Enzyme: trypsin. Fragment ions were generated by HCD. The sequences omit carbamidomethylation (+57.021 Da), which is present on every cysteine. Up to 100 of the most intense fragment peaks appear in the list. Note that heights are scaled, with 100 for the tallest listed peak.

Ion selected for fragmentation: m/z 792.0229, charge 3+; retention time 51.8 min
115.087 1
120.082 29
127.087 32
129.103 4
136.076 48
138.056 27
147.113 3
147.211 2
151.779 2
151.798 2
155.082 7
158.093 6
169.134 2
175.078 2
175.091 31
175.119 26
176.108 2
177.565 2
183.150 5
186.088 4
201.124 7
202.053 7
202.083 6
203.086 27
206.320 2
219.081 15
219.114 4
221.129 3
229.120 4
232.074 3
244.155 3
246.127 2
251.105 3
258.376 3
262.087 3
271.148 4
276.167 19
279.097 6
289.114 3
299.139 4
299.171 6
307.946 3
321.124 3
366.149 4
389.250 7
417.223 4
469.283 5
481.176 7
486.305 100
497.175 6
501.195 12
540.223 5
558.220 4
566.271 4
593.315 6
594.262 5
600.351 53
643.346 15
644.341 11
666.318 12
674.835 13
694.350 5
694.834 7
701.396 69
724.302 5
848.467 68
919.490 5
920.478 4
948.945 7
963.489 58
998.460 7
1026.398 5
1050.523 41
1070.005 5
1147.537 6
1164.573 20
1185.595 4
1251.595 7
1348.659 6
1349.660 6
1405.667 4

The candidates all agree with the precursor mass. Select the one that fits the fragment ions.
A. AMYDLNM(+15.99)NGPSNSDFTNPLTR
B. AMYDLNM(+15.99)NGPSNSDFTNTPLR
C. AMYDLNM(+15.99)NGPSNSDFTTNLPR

Candidate A, AMYDLNM(+15.99)NGPSNSDFTNPLTR. Matched fragment ions of the b and y series: 19 for A, 17 for B and 16 for C.

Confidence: probable
Not ruled out: AM(+15.99)YDLNMNGPSNSDFTNPLTR (outside chance)
Ion assignments for the leading candidate: 175.119: y1; 276.167: y2; 389.250: y3; 486.305: y4; 600.351: y5; 701.396: y6; 848.467: y7; 963.489: y8; 1050.523: y9; 1164.573: y10; 1251.595: y11; 1348.659: y12; 674.835: y12^2; 1405.667: y13; 203.086: b2; 366.149: b3; 481.176: b4; 594.262: b5; 1026.398: b9; 158.093: y1-NH3; 469.283: y4-NH3; 1147.537: y10-NH3; 666.318: y12-NH3^2; 694.834: y13-NH3^2; 175.091: a2; 127.087: internal GP-CO; 155.082: internal GP; 201.124: internal DL-CO; 202.083: internal SN; 229.120: internal DL; 251.105: internal YD-CO; 262.087: internal NM(+15.99); 279.097: internal YD; 289.114: internal SNS; 501.195: internal PSNSD; 120.082: imm(F); 136.076: imm(Y); 1349.660: y12 isotope